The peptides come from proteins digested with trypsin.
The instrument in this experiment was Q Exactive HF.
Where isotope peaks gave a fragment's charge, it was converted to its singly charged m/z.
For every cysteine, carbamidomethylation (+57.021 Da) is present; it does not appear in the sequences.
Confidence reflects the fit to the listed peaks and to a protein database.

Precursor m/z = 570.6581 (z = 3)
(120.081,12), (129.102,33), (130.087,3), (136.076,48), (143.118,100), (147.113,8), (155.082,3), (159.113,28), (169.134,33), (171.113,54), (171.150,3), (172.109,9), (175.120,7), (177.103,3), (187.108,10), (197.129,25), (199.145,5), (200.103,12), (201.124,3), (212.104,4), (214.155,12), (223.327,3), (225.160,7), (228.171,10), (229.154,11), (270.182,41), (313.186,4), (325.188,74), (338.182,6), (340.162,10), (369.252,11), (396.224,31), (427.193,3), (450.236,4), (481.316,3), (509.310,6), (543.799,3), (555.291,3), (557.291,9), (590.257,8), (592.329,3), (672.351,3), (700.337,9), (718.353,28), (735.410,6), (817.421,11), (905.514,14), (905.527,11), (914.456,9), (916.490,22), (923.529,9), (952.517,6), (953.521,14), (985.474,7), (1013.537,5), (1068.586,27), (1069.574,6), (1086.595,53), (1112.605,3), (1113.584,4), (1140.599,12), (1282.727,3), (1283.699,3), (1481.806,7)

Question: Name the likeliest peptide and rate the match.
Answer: {"AVVVKPNQSYPVQALP": 0.99}

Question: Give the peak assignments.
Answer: 136.076 immonium Y; 143.118 a2; 169.134 PV-CO internal; 171.113 b2; 171.150 VV-CO internal; 172.109 QA-CO internal; 197.129 PV internal; 199.145 VV internal; 200.103 QA internal; 212.104 PN internal; 228.171 VK internal; 229.154 y2; 270.182 b3; 313.186 QAL internal; 325.188 PVQ internal; 340.162 PNQ internal; 369.252 b4; 396.224 PVQA internal; 427.193 PNQS internal; 509.310 PVQAL internal; 543.799 b10 2+; 590.257 PNQSY internal; 592.329 b11 2+; 905.514 b9-H2O; 923.529 b9; 1068.586 b10-H2O; 1069.574 b10-NH3; 1086.595 b10; 1282.727 b12; 1481.806 b14